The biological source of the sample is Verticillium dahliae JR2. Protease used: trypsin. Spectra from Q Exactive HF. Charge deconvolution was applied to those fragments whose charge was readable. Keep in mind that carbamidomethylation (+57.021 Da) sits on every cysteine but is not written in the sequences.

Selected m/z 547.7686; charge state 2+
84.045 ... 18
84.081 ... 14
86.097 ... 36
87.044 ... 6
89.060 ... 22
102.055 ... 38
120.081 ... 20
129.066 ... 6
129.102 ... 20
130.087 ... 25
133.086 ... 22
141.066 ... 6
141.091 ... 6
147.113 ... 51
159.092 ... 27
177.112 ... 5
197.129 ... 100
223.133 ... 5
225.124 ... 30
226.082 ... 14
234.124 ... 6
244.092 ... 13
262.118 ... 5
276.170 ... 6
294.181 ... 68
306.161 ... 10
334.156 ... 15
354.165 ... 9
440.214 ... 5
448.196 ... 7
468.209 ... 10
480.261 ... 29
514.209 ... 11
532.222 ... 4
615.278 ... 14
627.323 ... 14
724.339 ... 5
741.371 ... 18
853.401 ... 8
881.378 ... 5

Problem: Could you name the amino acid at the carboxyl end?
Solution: That is lysine (K).

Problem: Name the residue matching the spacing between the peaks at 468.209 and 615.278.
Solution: A difference of 147.069 is observed; it matches phenylalanine (F), residue mass 147.068.

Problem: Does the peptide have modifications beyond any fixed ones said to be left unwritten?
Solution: Yes, namely cyclisation to pyroglutamate on the N-terminus.

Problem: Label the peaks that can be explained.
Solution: 147.11 (y1 +K), 294.18 (y2 +F), 480.26 (y3 +W), 627.32 (y4 +F), 741.37 (y5 +N), 225.12 (b2 +(-17.03)-QL), 354.17 (b3 +E), 468.21 (b4 +N), 615.28 (b5 +F), 129.10 (y1-H2O), 130.09 (y1-NH3), 276.17 (y2-H2O), 724.34 (y5-NH3), 84.05 (a1), 197.13 (a2), 440.21 (a4), 226.08 (int(EN-H2O)), 234.12 (int(NF-CO)), 244.09 (int(EN)), 262.12 (int(NF)), 306.16 (int(FW-CO)), 334.16 (int(FW)), 448.20 (int(NFW)), 84.08 (immonium K-NH3), 86.10 (immonium L/I), 102.06 (immonium E), 120.08 (immonium F), 159.09 (immonium W)

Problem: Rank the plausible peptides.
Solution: (-17.03)-QLENFWFK
How sure: 99%
Other contenders: none found

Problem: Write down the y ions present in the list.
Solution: y1, y2, y3, y4 and y5.